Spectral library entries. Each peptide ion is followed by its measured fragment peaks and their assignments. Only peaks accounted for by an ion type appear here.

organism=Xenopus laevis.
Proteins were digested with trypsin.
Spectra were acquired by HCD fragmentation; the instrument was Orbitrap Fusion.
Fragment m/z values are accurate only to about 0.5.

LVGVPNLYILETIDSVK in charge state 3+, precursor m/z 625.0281
129.1 551 y1-H2O
136.1 999 imm Y
147.1 199 y1
185.2 531 a2
270.2 176 b3
333.2 279 y3
369.2 182 b4
448.2 222 y4
532.8 177 b10-H2O²⁺
561.3 192 y5
580.4 165 b6
662.4 346 y6
693.3 220 b7
791.4 443 y7
856.3 163 b8
904.4 389 y8
905.5 162 y8+i
1017.5 330 y9
1180.5 166 y10
Estimated probability: 0.99

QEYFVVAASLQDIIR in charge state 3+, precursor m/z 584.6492
136.1 490 imm Y
175.1 309 y1
201.2 116 y3²⁺
288.2 174 y2
401.2 307 y3
404.1 235 b3-NH3
419.3 142 b7²⁺
421.1 135 b3
516.3 577 y4
517.3 218 y4+i
551.2 197 b4-NH3
568.2 195 b4
627.3 215 y5-NH3
644.3 999 y5
645.3 273 y5+i
649.3 174 b5-H2O
667.2 340 b5
668.3 180 b5+i
748.2 132 b6-H2O or y13²⁺
757.4 299 y6
758.5 128 y6+i
766.3 264 b6
844.4 504 y7
845.4 317 y7+i
915.5 302 y8
916.4 167 y8+i
986.5 308 y9
987.6 147 y9+i
Estimated probability: 0.99